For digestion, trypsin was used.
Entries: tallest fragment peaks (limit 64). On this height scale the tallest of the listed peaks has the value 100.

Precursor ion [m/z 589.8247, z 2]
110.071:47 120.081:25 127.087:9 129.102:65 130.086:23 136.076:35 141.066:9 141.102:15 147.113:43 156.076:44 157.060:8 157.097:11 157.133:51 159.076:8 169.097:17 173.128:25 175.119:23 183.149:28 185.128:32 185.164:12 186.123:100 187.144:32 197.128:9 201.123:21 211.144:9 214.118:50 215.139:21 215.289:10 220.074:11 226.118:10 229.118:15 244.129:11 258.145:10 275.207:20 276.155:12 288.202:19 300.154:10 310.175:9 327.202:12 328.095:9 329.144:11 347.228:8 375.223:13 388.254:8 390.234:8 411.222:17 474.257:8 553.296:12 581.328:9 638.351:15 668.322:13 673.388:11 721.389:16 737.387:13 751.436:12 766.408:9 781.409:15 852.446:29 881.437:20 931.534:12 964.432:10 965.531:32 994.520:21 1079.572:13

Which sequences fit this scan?
VGGDVLYQSLK (almost certain)

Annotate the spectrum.
147.113 y1, 347.228 y3, 638.351 y5, 751.436 y6, 965.531 y8, 1079.572 y10, 157.097 b2, 214.118 b3, 329.144 b4, 130.086 y1-17, 129.102 a2, 186.123 a3, 136.076 immonium Y

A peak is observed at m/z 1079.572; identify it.
The peak at m/z 1079.572 belongs to y10, i.e. the last 10 residues (GGDVLYQSLK), charge 1+.

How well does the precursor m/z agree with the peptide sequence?
Theoretical m/z 589.8244; mass error +0.5 ppm.

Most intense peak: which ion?
The ion observed at m/z 186.123 is a3. It represents the first 3 residues (VGG), charge 1+, minus CO.